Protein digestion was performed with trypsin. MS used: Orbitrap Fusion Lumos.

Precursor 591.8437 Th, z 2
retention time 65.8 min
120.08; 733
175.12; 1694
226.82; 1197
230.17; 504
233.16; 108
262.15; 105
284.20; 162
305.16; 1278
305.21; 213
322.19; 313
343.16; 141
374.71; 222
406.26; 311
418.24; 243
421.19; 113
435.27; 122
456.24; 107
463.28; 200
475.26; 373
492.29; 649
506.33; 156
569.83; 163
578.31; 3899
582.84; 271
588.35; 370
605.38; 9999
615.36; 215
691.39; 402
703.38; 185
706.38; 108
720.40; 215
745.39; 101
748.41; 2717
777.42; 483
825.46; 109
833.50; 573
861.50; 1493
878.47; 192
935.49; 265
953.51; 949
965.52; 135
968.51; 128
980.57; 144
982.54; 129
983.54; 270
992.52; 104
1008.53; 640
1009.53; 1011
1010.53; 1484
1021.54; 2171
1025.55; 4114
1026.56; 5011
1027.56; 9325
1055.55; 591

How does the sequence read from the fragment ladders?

Taking the precursor at m/z 591.8437 with its charge of 2+, we get a neutral mass of 1181.673 Da.

The y-ion series, read from the C-terminus, with a start of 19.018 (water plus a proton):
y1 175.12: +156.10 = R
y2 322.19: +147.07 = F
y3 435.27: +113.08 = L/I
y4 492.29: +57.02 = G
y5 605.38: +113.09 = L/I
y6 720.40: +115.02 = D
y7 777.42: +57.02 = G
Spacing between the final y ion and MH+: 405.26 = T with the terminal +304.21

b ladder (N-terminus first), start = proton (1.007):
b1 406.26: +405.25 = T with the terminal +304.21
b2 463.28: +57.02 = G
b3 578.31: +115.03 = D
b4 691.39: +113.08 = L/I
b5 748.41: +57.02 = G
b6 861.50: +113.09 = L/I
Beyond the last b ion, up to the whole peptide (MH+, less water): 303.17 = tentatively F + R, order unknown

For the matched peptide, (tmtpro)-TGDIGLFR, the calculated mass is 1181.673 Da. The ladders do not distinguish L from I.

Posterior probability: 99%
Marked peaks: 605.38 -> y5 | 578.31 -> b3 | 748.41 -> b5 | 175.12 -> y1 | 861.50 -> b6 | 305.16 -> y2-NH3 | 120.08 -> immonium F | 492.29 -> y4 | 833.50 -> a6 | 777.42 -> y7 | 691.39 -> b4 | 475.26 -> y4-NH3 | 588.35 -> y5-NH3 | 322.19 -> y2 | 406.26 -> b1 | 582.84 -> prec-H2O++ | 418.24 -> y3-NH3 | 720.40 -> y6 | 305.21 -> cleaved tag | 463.28 -> b2 | 703.38 -> y6-NH3 | 284.20 -> int(IGL) | 343.16 -> int(GDIG) | 435.27 -> y3